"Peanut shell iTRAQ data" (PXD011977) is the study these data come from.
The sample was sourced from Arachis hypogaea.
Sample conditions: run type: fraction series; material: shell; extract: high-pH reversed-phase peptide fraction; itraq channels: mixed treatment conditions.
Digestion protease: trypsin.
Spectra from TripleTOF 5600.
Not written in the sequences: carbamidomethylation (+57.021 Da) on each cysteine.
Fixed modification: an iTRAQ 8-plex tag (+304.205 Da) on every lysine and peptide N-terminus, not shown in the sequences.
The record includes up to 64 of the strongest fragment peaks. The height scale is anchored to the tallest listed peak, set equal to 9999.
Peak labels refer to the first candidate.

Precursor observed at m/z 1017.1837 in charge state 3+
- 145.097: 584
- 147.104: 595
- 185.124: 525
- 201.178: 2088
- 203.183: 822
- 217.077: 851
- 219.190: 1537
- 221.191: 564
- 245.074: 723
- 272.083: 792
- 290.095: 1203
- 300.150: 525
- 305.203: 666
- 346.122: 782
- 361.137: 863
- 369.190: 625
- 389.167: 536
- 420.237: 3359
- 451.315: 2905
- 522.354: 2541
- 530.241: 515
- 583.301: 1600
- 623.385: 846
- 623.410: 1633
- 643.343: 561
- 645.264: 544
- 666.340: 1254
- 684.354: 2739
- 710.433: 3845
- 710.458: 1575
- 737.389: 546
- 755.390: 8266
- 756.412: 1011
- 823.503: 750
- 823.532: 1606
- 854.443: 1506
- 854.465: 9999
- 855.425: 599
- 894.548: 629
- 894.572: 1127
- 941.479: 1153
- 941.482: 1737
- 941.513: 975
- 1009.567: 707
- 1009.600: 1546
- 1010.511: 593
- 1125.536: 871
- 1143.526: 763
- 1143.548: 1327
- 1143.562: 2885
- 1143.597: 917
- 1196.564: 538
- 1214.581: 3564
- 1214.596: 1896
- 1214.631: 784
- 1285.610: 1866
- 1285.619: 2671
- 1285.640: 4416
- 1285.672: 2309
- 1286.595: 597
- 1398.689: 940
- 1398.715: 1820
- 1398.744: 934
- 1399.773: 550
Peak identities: 346.122 -> internal TDE; 361.137 -> internal SSDA; 389.167 -> internal VSSD; 420.237 -> b1; 451.315 -> y1; 522.354 -> y2; 583.301 -> b2; 623.410 -> y3; 666.340 -> b3-H2O; 684.354 -> b3; 710.433 -> y4; 737.389 -> b4-H2O; 755.390 -> b4; 823.532 -> y5; 854.465 -> b5; 894.548 -> y6; 941.482 -> b6; 1009.567 -> y7; 1010.511 -> b7-H2O; 1125.536 -> b8-H2O; 1143.548 -> b8; 1196.564 -> b9-H2O; 1214.581 -> b9; 1285.619 -> b10; 1398.715 -> b11
Proposed peptide: DYTAVSSDAALLATDELDALSTAK (prob. 99%)
Modified residues: only the fixed ones | Molecular formula: C118[13C]14H217N31[15N]2O48 | Calculated monoisotopic mass: 3048.5964 Da | Share of listed intensity explained: 57% | Protein match: Xaa-Pro aminopeptidase P (Ahy_B05g079414, A0A444Z9S5) | Measured neutral mass: 3048.529 Da | Residues whose order the peaks leave open: S7-D8, L12-L17